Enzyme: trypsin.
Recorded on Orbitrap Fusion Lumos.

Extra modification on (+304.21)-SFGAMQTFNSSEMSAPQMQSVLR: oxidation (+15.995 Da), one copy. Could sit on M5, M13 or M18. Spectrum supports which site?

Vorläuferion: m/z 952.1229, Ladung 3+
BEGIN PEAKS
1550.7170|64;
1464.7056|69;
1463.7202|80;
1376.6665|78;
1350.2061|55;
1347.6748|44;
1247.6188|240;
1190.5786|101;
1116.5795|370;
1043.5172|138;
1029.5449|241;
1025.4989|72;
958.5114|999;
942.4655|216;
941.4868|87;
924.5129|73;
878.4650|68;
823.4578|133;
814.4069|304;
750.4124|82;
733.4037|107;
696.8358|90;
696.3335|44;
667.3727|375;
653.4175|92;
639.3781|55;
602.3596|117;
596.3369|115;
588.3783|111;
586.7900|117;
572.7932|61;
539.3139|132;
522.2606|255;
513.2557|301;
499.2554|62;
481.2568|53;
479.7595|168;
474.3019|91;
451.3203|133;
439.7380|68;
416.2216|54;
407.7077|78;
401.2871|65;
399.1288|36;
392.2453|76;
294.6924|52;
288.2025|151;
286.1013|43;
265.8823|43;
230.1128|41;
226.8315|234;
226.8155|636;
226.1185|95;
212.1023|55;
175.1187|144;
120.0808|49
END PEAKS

The assignment to M5 agrees with b5 at 814.4069, b6 at 942.4655 and y11 at 1247.6188, while the assignment to M13 does not. Evidence: b5 at 814.4069, y8 at 958.5114 and y10 at 1116.5795. Fits M5. Does not fit M18. M5 is the site: (+304.21)-SFGAM(+15.99)QTFNSSEMSAPQMQSVLR.

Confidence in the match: 0.99
Labelled peaks: Imm-F at 120.0808, y1 at 175.1187, internal-QT-H2O at 212.1023, internal-PQ at 226.1185, internal-QT at 230.1128, y2 at 288.2025, b1 at 392.2453, y4 at 474.3019, y8++ at 479.7595, b2 at 539.3139, b3 at 596.3369, y5 at 602.3596, a4 at 639.3781, b4 at 667.3727, y6 at 733.4037, b5-CH4SO at 750.4124, b5 at 814.4069, b6-CH4SO at 878.4650, y8-NH3 at 941.4868, b6 at 942.4655, y8 at 958.5114, b7-H2O at 1025.4989, y9 at 1029.5449, b7 at 1043.5172, y10 at 1116.5795, b8 at 1190.5786, y11 at 1247.6188, y12 at 1376.6665, y14 at 1550.7170